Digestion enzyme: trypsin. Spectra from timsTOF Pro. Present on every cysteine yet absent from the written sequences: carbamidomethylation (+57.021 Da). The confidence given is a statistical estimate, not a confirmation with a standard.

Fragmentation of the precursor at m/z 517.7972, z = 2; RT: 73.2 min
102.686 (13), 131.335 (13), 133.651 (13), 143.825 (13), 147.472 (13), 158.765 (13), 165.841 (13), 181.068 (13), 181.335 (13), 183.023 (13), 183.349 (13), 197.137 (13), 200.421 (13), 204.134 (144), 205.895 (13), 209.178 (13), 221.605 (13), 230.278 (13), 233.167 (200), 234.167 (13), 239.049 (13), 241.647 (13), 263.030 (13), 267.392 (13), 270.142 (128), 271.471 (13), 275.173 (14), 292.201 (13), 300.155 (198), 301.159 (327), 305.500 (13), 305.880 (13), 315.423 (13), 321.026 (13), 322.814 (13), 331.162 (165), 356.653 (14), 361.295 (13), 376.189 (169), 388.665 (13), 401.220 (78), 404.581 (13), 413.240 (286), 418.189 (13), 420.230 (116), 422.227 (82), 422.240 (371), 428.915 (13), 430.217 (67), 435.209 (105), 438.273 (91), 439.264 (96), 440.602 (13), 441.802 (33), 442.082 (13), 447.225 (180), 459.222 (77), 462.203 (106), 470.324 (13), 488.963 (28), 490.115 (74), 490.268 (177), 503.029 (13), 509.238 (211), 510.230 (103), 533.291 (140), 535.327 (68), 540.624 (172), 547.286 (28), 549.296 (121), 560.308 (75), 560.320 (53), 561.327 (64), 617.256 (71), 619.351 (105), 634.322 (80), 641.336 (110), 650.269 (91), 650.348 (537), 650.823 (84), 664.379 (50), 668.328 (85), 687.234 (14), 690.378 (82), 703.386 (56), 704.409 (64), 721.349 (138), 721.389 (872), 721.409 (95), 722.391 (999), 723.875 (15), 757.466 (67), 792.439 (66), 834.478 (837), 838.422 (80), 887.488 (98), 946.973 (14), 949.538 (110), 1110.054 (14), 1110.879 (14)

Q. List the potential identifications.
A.
  SLIADIFAGK (very strong)

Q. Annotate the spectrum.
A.
  204.134 y2+
  275.173 y3+
  300.155 internal-IAD
  376.189 internal-DIF
  413.240 internal-LIAD
  422.240 y4+
  447.225 internal-ADIF
  535.327 y5+
  650.348 y6+
  703.386 y7-H2O+
  721.389 y7+
  834.478 y8+

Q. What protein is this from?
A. ubiquitinyl hydrolase 1 (EDS130_LOCUS22847, A0A814T3U2, Adineta ricciae), residues 602 to 611 (other genes whose proteins hold it: 8).